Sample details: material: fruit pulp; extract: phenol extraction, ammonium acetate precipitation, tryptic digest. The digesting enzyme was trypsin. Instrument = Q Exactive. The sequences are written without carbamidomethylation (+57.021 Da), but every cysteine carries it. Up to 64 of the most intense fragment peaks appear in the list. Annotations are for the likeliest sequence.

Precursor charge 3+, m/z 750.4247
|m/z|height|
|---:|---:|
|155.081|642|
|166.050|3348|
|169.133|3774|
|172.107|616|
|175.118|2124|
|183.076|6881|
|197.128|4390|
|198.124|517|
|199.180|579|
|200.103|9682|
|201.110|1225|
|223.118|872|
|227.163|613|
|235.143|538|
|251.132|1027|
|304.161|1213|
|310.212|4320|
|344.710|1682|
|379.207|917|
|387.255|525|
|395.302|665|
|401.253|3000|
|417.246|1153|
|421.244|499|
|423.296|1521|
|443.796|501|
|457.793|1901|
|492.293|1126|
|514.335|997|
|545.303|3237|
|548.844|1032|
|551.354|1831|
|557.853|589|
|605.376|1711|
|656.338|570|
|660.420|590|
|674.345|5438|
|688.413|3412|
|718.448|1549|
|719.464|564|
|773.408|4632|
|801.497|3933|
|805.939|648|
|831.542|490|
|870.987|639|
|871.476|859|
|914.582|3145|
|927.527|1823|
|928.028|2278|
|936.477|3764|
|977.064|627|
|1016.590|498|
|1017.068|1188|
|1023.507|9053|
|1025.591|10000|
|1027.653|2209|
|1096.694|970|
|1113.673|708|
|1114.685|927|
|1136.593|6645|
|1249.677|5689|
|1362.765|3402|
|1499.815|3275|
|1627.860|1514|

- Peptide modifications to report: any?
  No reportable modification.

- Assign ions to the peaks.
  175.118 y1 +R; 304.161 y2 +E; 417.246 y3 +L; 545.303 y4 +Q; 674.345 y5 +E; 773.408 y6 +V; 936.477 y7 +Y; 1023.507 y8 +S; 1136.593 y9 +L; 1249.677 y10 +L; 1362.765 y11 +L; 1499.815 y12 +H; 1627.860 y13 +Q; 870.987 y14^2+ +L; 927.527 y15^2+ +L; 977.064 y16^2+ +V; 1025.591 y17^2+ +P; 200.103 b2 +AQ; 1113.673 b10; 656.338 y5-18; 805.939 y13-17^2+; 1016.590 y17-18^2+; 1017.068 y17-17^2+; 183.076 b2-17; 492.293 b9-17^2+; 172.107 a2; 169.133 int PV-28; 197.128 int PV; 310.212 int PVL; 379.207 int LQH; 423.296 int PVLL; 551.354 int PVLLQ; 688.413 int PVLLQH; 928.028 y15^2+ M+1; 1114.685 b10 M+1

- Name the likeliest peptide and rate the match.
  AQPVLLQHLLLSYVEQLER
Confidence: 0.99
Also possible: none in contention

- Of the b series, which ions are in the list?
  b2 and b10.